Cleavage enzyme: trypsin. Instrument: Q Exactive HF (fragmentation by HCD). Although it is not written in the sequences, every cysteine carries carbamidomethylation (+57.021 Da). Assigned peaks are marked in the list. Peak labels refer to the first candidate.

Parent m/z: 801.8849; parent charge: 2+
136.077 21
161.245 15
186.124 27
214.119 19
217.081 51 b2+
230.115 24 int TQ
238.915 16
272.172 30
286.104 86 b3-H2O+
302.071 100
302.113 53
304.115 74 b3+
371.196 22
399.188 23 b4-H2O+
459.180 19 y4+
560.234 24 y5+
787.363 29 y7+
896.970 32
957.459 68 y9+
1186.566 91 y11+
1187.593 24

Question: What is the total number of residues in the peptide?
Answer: Number of residues: 15.

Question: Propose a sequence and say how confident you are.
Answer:
1. SESITQGLVQTHESS (prob. 99%)

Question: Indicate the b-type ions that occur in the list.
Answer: b2 and b3.